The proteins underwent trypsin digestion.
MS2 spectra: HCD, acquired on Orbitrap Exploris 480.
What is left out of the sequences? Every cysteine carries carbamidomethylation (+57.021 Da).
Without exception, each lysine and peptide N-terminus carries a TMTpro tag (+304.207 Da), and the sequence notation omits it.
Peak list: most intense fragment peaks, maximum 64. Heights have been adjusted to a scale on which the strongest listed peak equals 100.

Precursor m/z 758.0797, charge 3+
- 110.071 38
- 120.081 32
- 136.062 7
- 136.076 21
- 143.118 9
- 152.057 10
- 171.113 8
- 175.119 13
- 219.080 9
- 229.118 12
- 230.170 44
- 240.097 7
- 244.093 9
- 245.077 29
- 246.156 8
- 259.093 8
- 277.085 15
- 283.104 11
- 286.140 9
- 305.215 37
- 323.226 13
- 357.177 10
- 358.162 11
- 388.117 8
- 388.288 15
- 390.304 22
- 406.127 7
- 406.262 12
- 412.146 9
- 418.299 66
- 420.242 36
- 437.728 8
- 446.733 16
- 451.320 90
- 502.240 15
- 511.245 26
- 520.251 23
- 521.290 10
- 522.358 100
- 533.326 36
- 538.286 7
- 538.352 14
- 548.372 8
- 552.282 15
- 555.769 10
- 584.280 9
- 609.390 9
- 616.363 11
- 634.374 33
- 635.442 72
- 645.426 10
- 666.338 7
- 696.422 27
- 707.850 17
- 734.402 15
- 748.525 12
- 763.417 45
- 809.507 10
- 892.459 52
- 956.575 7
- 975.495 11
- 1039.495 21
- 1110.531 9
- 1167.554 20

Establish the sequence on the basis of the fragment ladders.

Converting the precursor at m/z 758.0797 (3+) to neutral mass gives 2271.217 Da.

The y-ion series, read from the C-terminus, with a start of 19.018 (water plus a proton):
y1 451.320: +432.302 = K(+304.21)
y2 522.358: +71.038 = A
y3 635.442: +113.084 = L/I
y4 748.525: +113.083 = L/I
End of the y ladder to MH+: 1523.70 = unidentified residues

b ladder, starting at 1.007 for a proton, read from the N-terminus:
b1 420.242: +419.235 = possibly D, after taking off the terminal +304.21
b2 533.326: +113.084 = L/I
b3 634.374: +101.048 = T
b4 763.417: +129.043 = E
b5 892.459: +129.042 = E
b6 1039.495: +147.036 = M(+15.99)
b7 1110.531: +71.036 = A
b8 1167.554: +57.023 = G

b 1167.554 plus y 748.525 differs from the neutral mass plus two protons by 357.15 = unidentified residues

Together the steps give [gap 419.235]LTEEM(ox)AG[gap 357.15]LLAK, with each open stretch written as its mass. Leu and Ile weigh the same, so both are written L.

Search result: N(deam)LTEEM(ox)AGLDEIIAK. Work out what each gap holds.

(tmtpro)-N(deam) weighs 419.234, for the gap of 419.235.
LDE weighs 357.154, for the gap of 357.15.
Peptide mass: 2271.217 Da (calculated).

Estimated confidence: 99%
Peak identities: y(2) at 522.358, y(1) at 451.320, y(3) at 635.442, b(5) at 892.459, b(4) at 763.417, intact tag at 305.215, b(2) at 533.326, b(1) at 420.242, b(3) at 634.374, internal DE at 245.077, b(6) at 1039.495, b(8) at 1167.554, internal EM(ox) at 277.085, internal LD at 229.118, y(4) at 748.525, b(6)-CH4SO at 975.495, internal LDE at 358.162, b(3)-H2O at 616.363, internal AGLD at 357.177, internal M(ox)A at 219.080, internal GLD at 286.140, b(7) at 1110.531, internal GL-CO at 143.118, internal EEM(ox)-H2O at 388.117, internal EE at 259.093, internal GL at 171.113, internal EEM(ox) at 406.127